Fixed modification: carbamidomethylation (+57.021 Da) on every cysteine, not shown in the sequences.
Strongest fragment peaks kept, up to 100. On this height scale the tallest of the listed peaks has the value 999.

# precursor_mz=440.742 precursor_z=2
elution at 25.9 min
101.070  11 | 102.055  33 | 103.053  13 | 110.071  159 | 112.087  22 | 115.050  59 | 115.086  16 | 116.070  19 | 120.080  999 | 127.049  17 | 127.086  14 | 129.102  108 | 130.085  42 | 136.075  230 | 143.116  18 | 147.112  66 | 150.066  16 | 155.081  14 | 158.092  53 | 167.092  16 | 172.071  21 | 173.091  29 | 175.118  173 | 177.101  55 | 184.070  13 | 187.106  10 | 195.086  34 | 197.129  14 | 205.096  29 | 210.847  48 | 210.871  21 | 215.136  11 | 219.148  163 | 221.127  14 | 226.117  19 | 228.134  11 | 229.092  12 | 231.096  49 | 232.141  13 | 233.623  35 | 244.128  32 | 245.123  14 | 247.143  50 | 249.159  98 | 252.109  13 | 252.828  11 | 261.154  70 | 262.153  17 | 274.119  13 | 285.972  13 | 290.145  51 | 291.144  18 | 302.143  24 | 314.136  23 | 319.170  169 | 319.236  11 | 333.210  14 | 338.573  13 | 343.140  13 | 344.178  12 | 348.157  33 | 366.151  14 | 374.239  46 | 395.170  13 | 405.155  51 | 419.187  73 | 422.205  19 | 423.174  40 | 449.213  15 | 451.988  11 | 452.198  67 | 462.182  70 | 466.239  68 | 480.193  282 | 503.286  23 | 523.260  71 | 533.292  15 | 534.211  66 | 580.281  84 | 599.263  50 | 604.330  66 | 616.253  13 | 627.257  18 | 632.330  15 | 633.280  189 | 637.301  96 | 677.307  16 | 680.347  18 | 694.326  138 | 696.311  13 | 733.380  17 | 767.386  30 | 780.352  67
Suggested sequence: LYTEINK, 0.90
PTMs: none
Elemental formula: C40H65N9O13
Intensity explained: 16%
Bond coverage: 6 of 6
Neutral mass: 879.469 Da
Residues whose order the peaks leave open: none
Matched peaks: 102.055 = imm(E), 129.102 = y1-H2O, 130.085 = y1-NH3, 136.075 = imm(Y), 147.112 = y1, 244.128 = y2-NH3, 249.159 = a2, 261.154 = y2, 374.239 = y3, 503.286 = y4, 604.330 = y5, 767.386 = y6
Likely co-fragmented peptide: HGGGGGGFGGGGFGSR, charge 3, m/z 440.87; its peaks: 175.118 = y1, 195.086 = b2, 252.109 = b3, 319.170 = y3, 366.151 = b5, 423.174 = b6, 466.239 = y4, 480.193 = b7, 523.260 = y5, 580.281 = y6, 627.257 = b8, 637.301 = y7, 694.326 = y8

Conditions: Digestion of the proteins employed trypsin. Instrument: Q Exactive HF-X.